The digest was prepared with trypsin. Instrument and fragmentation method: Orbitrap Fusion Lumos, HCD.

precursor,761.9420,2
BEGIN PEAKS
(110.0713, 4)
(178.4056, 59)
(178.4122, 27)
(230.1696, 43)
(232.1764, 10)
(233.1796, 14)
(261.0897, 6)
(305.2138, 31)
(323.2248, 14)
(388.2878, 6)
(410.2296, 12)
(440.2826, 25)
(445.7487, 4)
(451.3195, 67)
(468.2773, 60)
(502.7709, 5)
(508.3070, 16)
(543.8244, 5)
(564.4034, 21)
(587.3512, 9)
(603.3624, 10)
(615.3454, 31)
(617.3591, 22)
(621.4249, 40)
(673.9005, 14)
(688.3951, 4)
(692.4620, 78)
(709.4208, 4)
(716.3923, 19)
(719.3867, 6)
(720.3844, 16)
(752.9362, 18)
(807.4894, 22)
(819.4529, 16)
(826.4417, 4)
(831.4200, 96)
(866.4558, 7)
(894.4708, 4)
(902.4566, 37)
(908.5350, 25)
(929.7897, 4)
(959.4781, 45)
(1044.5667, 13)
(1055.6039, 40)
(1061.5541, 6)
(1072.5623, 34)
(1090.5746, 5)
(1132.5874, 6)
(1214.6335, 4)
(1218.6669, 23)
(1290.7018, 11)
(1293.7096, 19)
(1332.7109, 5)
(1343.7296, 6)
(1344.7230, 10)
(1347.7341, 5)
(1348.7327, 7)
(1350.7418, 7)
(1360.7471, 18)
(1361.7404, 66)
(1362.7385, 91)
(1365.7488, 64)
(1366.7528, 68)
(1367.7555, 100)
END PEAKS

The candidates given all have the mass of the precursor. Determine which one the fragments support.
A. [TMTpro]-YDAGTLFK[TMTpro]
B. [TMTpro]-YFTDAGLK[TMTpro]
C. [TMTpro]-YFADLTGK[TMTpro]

The answer is B. Matched b and y ions per candidate: 4 for A, 14 for B and 6 for C.

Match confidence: 0.99
Peak labels: 451.3195 y1, 564.4034 y2, 621.4249 y3, 692.4620 y4, 807.4894 y5, 908.5350 y6, 1055.6039 y7, 468.2773 b1, 615.3454 b2, 716.3923 b3, 831.4200 b4, 902.4566 b5, 959.4781 b6, 1072.5623 b7, 440.2826 a1, 587.3512 a2, 688.3951 a3, 1044.5667 a7, 752.9362 p-H2O^2+, 305.2138 whole tag